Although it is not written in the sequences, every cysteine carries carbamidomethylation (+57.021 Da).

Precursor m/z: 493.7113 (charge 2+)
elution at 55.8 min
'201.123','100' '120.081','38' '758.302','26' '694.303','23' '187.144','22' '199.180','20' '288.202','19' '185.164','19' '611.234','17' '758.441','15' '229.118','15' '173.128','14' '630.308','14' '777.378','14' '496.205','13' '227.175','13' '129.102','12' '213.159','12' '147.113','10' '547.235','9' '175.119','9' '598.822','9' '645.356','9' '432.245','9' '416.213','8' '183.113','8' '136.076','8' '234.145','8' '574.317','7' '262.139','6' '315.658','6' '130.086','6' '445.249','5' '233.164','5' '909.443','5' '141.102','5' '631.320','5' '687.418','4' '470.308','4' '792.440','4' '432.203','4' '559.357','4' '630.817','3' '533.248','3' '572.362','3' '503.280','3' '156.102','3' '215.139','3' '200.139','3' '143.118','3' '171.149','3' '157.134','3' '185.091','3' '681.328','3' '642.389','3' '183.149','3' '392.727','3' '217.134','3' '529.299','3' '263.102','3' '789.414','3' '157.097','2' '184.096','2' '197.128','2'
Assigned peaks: 147.11 = y1 +K | 262.14 = y2 +D | 496.21 = y4 +SM[+15.9949] | 611.23 = y5 +D | 758.30 = y6 +F | 229.12 = b2 +DL | 129.10 = y1-H2O | 130.09 = y1-NH3 | 547.24 = y5-CH4SO | 694.30 = y6-CH4SO | 201.12 = a2 | 120.08 = imm(F)
Plausible peptides:
- DLFDSM[+15.9949]DK (99%)
Chemical formula: C41H63N9O17S | Theoretical neutral mass: 985.4063 Da | Mass error: +1.8 ppm | Bonds covered: 5 of 7 | Protein: Ubiquitin carboxyl-terminal hydrolase 14 (USP14, P54578) | Residues: 158-165 | Taxon: Homo sapiens | Order not fixed by the main ion series: D1-L2, S5-M6

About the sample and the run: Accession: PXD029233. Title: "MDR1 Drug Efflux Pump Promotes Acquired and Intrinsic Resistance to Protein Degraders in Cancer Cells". The sample originates from Homo sapiens. Recorded for this sample: strain: SUM159; material: cancer cells; resistance: MZ1-resistant; extract: total proteome. Proteins were digested with trypsin. Peptides were fragmented with HCD.